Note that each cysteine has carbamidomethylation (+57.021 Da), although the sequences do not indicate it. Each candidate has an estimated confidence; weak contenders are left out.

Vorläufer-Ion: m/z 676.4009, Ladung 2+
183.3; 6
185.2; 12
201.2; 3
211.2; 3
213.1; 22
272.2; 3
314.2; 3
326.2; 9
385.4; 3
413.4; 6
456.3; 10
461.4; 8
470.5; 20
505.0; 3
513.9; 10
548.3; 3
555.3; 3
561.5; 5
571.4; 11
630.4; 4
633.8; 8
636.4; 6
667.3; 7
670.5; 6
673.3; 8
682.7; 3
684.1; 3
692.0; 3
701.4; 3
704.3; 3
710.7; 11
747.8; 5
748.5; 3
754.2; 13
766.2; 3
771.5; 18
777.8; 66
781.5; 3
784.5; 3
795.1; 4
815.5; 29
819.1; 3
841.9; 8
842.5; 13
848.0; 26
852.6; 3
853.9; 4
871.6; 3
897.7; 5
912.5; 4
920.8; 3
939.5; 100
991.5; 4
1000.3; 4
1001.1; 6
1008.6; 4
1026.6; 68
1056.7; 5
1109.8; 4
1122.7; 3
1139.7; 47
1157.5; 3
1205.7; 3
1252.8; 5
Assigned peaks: 272.2 [y2 +PR], 456.3 [y4 +AL], 571.4 [y5 +D], 670.5 [y6 +V], 771.5 [y7 +T], 842.5 [y8 +A], 939.5 [y9 +P], 470.5 [y9^2+], 1026.6 [y10 +S], 513.9 [y10^2+], 1139.7 [y11 +L], 1252.8 [y12 +L], 213.1 [b2 +VL], 326.2 [b3 +L], 413.4 [b4 +S], 781.5 [b8], 1008.6 [y10-18], 1122.7 [y11-17], 185.2 [a2]
Candidate sequences:
1. VLLSPATVDALPR, very high, 99%
Modified residues: none
Monoisotopic mass: 1350.7871 Da
Precursor mass error: +0.1 ppm
Explained intensity: 54%
Backbone bonds with an ion: 10 of 12
Observed mass: 1350.787 Da

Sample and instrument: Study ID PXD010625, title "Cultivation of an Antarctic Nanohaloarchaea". Recorded for this sample: run type: fraction series; organism: Candidatus Nanohaloarchaeum antarcticus with Halorubrum lacusprofundi (enrichment co-culture); material: cells (whole cell protein extract); extract: SDS-PAGE gel slice, in-gel trypsin digest; fraction: gel slice below 52 kDa. Cleavage enzyme: trypsin. MS/MS acquired on Orbitrap Fusion Lumos. The fragment scans are low resolution (about ±0.5 m/z).